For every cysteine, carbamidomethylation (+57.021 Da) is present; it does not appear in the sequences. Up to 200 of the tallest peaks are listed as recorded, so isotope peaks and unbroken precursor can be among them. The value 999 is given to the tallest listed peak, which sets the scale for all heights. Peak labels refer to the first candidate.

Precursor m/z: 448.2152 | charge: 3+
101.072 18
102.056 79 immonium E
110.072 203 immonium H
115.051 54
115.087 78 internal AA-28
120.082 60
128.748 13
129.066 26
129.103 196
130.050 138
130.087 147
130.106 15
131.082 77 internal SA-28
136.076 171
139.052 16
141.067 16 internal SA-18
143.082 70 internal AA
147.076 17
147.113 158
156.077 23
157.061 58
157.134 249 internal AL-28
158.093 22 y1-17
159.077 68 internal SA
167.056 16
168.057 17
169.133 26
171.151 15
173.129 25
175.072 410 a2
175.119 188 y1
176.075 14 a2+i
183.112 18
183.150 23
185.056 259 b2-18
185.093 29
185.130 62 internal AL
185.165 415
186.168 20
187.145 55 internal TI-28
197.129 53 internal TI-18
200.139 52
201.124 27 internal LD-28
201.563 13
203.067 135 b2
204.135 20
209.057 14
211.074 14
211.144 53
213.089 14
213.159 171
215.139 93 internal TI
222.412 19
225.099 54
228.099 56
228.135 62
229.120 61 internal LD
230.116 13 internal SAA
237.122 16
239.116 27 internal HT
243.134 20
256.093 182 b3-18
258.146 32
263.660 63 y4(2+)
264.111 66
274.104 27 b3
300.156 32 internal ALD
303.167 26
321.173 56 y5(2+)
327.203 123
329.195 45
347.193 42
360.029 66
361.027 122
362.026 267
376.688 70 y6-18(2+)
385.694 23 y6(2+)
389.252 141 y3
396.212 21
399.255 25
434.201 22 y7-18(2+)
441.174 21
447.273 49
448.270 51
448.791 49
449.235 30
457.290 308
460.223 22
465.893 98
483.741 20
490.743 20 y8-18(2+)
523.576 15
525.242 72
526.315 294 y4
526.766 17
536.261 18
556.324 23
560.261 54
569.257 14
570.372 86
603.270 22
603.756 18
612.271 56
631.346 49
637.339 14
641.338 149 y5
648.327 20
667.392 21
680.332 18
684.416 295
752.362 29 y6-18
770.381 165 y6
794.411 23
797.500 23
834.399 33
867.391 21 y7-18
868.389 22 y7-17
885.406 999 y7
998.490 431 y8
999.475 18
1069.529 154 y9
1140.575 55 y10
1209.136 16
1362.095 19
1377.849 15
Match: DSAALDEDHTIR
Estimated confidence: good, 90%
Chemical formula: C54H87N17O23 | Mass error: +5.7 ppm | Share of listed intensity explained: 52% | Order not fixed by the main ion series: D1-S2, T10-I11

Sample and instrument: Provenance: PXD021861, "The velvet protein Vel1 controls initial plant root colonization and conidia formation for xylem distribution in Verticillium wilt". Taxonomy: Verticillium dahliae JR2. Recorded for this sample: strain: JR2; material: mycelium; medium: potato dextrose medium; time: 72 h growth; extract: GFP-Trap affinity pull-down. The proteins had been digested by trypsin. Instrument = Q Exactive HF. Processing: isotope clusters collapsed and converted to charge 1; other peaks left as measured.